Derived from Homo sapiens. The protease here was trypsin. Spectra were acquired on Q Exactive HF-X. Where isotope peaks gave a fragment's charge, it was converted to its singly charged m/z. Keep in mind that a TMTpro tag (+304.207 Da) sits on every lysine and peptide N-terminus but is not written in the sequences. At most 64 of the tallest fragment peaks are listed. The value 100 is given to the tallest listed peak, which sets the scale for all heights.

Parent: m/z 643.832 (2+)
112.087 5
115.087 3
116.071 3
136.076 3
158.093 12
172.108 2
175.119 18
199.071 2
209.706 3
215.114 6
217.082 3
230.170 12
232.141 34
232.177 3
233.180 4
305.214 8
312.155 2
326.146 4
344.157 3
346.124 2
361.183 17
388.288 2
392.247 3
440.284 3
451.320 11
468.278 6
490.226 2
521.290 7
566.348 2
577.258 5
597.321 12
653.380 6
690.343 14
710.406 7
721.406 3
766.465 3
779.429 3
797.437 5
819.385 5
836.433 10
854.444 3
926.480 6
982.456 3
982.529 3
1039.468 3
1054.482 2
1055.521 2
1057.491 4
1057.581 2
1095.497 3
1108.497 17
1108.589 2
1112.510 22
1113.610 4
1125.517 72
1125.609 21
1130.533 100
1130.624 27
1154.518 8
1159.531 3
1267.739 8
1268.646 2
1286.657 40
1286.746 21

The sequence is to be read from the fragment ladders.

Charge 2+ and m/z 643.832 put the neutral mass of the precursor at 1285.649 Da.

Reading the y ions from the C-terminus, with water plus a proton (19.018) as the start:
y1 175.119: +156.101 = R
y2 232.141: +57.022 = G
y3 361.183: +129.042 = E
y4 490.226: +129.043 = E
y5 577.258: +87.032 = S
y6 690.343: +113.085 = L/I
y7 819.385: +129.042 = E
Interval from the last y ion to the full peptide (MH+): 467.27 = Y with the terminal +304.21

The b series goes from the N-terminus, and its starting value is a proton (1.007):
b1 468.278: +467.271 = Y with the terminal +304.21
b2 597.321: +129.043 = E
b3 710.406: +113.085 = L/I
b4 797.437: +87.031 = S
b5 926.480: +129.043 = E
b6 1055.521: +129.041 = E
Subtracting water and the last b ion from MH+: 213.13 = a gap that fits G + R, or N + V (order open)

Matched to YELSEEGR, 1285.647 Da calc. The mass differences alone cannot distinguish L from I.

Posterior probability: 99%
What each peak is: 175.119 y1, 232.141 y2, 361.183 y3, 490.226 y4, 577.258 y5, 690.343 y6, 819.385 y7, 468.278 b1, 597.321 b2, 710.406 b3, 797.437 b4, 926.480 b5, 1055.521 b6, 158.093 y1-NH3, 215.114 y2-NH3, 344.157 y3-NH3, 779.429 b4-H2O, 440.284 a1, 1286.657 precursor, 346.124 SEE internal, 112.087 R-NH3 immonium, 136.076 Y immonium, 305.214 intact tag